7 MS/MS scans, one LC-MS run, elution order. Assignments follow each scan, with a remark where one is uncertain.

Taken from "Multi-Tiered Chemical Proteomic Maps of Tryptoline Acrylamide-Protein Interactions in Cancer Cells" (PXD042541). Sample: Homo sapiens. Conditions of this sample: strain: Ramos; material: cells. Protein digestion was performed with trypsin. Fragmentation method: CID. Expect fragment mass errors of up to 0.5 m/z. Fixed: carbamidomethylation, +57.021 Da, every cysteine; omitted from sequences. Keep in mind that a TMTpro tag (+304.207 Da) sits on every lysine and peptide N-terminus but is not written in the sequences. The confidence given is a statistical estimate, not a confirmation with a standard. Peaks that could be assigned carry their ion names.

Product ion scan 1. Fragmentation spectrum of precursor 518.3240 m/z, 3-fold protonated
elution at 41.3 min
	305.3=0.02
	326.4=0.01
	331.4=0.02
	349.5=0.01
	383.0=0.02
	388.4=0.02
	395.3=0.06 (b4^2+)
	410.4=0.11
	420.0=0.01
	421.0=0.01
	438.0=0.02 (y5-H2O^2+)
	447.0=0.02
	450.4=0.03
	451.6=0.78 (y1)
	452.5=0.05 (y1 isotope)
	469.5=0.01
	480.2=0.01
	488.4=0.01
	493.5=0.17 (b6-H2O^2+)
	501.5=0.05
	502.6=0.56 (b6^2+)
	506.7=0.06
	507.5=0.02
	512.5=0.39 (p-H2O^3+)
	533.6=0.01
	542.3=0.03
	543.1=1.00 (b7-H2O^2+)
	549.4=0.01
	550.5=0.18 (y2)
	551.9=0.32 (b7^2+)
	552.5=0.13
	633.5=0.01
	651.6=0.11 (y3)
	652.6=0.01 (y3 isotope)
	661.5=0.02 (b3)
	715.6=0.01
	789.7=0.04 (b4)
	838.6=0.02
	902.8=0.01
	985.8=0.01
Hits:
1. EVQQLTVK, probability 99%
Precursor mass error: +1.3 ppm

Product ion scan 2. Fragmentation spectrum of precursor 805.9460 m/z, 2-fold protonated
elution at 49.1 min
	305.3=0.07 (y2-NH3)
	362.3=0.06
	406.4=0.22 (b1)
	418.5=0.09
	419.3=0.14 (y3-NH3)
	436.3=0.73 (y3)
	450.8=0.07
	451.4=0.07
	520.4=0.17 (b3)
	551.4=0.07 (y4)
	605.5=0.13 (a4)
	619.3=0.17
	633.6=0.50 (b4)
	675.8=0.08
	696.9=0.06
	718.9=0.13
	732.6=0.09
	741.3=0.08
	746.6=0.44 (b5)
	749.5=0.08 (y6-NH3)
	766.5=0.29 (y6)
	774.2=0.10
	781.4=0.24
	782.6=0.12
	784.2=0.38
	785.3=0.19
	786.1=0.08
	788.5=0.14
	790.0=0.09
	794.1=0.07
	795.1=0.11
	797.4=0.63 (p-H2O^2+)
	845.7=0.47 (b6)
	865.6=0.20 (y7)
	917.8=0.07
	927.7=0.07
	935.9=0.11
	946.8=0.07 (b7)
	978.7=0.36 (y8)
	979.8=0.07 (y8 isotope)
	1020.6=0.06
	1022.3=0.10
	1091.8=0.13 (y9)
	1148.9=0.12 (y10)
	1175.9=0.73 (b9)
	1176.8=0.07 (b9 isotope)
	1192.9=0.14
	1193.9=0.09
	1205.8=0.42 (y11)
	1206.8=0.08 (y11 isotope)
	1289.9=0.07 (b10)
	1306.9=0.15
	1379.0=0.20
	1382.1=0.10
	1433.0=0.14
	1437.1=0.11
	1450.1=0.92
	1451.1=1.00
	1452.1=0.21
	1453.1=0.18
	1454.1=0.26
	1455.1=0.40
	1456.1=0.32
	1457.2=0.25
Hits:
1. TGGIIVTNDNFR, probability 99%
Precursor mass error: +1.6 ppm

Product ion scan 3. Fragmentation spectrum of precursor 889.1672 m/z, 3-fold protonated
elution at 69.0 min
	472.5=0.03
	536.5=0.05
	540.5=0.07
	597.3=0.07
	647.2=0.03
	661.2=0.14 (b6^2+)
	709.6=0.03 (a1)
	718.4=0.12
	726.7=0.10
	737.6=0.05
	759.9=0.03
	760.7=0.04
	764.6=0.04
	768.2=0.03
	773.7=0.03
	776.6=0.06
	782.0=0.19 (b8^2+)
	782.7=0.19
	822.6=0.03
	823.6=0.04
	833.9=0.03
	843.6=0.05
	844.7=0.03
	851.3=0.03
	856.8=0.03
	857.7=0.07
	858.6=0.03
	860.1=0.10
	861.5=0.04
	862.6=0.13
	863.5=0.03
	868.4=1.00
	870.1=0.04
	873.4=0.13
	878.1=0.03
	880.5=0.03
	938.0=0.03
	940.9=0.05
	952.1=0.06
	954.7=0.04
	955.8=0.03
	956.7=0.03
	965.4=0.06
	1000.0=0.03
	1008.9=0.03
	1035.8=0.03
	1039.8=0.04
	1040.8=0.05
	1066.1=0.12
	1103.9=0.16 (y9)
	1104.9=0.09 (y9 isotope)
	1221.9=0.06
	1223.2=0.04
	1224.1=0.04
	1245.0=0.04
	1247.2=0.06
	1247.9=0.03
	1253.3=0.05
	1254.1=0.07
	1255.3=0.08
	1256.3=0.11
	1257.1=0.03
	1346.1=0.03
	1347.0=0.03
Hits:
1. KVNELQNQPLELDTM[Oxidation]LR, probability 98%
Precursor mass error: +1.2 ppm

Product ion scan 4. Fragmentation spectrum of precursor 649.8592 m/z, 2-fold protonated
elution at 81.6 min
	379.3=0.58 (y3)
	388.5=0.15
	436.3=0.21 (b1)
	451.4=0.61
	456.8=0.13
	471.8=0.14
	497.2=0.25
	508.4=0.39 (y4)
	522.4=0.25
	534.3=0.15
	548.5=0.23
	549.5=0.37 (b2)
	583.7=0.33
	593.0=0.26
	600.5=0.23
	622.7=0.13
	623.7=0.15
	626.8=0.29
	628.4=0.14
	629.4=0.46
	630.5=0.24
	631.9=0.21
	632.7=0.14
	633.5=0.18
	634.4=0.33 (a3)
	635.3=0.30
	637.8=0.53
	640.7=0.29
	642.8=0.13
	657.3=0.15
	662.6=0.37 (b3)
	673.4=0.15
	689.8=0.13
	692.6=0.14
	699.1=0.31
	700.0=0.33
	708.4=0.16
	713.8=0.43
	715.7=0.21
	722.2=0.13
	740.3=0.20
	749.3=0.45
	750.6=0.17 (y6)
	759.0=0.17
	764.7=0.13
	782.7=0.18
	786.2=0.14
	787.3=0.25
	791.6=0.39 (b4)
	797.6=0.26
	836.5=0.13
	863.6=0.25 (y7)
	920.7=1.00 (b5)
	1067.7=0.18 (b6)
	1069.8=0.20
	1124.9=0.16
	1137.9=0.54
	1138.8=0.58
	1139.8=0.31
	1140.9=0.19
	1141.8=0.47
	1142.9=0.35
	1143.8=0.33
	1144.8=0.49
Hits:
1. MILEEFGR, probability 99%
Precursor mass error: +1.0 ppm

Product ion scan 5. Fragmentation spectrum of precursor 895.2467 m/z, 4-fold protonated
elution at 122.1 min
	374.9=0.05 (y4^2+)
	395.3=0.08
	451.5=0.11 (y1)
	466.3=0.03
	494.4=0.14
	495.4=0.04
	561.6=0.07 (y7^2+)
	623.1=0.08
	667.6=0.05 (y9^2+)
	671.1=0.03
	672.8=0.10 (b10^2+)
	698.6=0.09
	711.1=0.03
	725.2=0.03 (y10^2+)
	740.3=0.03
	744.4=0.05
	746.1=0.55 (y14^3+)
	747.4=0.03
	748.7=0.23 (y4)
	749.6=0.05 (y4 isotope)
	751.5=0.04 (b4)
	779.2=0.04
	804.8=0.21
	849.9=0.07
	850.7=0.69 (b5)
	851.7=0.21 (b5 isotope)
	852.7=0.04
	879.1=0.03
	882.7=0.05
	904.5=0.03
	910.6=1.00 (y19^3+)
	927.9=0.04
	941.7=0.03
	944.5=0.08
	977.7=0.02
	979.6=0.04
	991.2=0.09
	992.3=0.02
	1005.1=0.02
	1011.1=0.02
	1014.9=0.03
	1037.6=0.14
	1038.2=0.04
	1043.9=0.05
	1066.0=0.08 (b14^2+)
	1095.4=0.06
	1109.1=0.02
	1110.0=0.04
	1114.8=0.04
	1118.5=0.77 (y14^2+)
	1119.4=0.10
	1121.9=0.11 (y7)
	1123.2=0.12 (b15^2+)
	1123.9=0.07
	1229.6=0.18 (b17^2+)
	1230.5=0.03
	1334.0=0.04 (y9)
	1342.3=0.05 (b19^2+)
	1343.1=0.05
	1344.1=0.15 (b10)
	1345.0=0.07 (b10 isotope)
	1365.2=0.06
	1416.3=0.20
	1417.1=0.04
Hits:
1. AFDLVPPEAVPEQKDPDPEFPTVK, probability 90%
Precursor mass error: +1.1 ppm

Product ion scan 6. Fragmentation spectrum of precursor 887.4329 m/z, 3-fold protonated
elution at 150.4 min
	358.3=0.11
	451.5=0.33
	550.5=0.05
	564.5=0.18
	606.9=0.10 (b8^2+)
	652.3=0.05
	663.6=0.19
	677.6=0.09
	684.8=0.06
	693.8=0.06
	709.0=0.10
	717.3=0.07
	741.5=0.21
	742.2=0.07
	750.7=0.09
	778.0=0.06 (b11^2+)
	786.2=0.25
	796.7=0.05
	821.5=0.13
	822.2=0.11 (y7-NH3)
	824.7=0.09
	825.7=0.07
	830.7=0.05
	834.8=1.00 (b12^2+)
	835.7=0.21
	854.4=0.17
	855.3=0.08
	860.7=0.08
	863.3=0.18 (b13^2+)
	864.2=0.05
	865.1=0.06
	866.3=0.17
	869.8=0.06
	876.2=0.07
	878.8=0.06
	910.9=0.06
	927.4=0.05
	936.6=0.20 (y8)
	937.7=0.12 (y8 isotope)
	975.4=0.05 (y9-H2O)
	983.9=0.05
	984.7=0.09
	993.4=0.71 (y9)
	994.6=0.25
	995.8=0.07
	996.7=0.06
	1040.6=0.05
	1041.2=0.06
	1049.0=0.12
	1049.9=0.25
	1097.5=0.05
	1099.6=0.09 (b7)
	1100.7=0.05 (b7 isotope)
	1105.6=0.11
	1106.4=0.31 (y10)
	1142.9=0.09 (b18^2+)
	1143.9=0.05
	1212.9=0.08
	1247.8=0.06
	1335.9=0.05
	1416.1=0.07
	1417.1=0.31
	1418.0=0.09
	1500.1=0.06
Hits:
1. GCFSDLDLIDNLGPAM[Oxidation]MLSDR, probability 50%
2. GCFSDLDLIDNLGPAMM[Oxidation]LSDR, probability 40%
The peaks do not settle the modification site.

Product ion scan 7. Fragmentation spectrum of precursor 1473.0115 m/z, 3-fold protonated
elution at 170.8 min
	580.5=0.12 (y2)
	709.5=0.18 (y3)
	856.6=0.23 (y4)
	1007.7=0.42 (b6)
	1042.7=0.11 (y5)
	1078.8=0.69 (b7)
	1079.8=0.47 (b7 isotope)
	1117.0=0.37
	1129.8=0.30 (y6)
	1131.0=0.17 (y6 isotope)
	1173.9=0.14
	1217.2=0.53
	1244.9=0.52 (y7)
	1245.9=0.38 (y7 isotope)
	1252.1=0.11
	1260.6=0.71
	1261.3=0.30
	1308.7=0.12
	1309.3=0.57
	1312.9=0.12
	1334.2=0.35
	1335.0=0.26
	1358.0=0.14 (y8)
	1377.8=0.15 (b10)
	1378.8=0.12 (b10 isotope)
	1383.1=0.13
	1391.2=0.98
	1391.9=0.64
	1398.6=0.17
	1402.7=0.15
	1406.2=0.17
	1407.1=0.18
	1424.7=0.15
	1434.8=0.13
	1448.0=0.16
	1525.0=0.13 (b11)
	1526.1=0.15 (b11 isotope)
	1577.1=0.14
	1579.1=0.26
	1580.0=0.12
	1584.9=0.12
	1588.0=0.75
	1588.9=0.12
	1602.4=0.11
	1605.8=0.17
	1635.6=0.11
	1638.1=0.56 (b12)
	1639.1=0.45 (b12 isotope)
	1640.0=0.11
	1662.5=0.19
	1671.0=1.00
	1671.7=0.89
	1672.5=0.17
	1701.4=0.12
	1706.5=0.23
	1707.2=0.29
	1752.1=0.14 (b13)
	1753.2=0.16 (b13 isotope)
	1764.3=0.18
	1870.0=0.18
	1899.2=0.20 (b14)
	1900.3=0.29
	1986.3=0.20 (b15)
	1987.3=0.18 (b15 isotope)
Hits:
1. SSYSYDAPSDFINFSSLDDEGDTQNIDSWFEEK, probability 90%
Precursor mass error: +2.8 ppm